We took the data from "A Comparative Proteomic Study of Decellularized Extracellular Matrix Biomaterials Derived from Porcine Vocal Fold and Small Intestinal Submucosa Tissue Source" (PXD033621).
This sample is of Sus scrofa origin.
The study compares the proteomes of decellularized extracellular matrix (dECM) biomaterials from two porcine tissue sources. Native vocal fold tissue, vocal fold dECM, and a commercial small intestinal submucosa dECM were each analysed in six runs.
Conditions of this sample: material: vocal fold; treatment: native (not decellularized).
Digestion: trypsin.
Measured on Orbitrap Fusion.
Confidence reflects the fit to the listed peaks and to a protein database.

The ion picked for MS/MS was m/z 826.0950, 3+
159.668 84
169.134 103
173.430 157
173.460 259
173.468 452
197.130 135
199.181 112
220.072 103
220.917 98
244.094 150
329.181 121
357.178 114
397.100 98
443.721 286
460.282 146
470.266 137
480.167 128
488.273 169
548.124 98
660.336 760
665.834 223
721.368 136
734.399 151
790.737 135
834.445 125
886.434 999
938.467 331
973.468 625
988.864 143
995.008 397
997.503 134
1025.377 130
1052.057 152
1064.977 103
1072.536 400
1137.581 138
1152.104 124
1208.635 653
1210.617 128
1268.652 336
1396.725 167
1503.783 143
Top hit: SSSLLIDVQHGAPVVSPEPETSAR
Confidence in the match: 0.90
Modifications: none | Matched intensity: 63% | Cleavages seen: 9 of 23 | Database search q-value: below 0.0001 | Observed mass: 2475.263 Da | Residues the ladder does not order: S1-L5, D7-H10, P13-V14, P17-E18, P19-R24
Fragment ions: 169.134 internal PV-CO; 197.130 internal PV; 244.094 b3-H2O; 357.178 b4-H2O; 443.721 y8^2; 460.282 a5; 470.266 b5-H2O; 488.273 b5; 660.336 y6; 886.434 y8; 938.467 y18^2; 973.468 y9; 995.008 y19^2; 1072.536 y10; 1137.581 b11; 1208.635 b12; 1268.652 y12; 1396.725 y14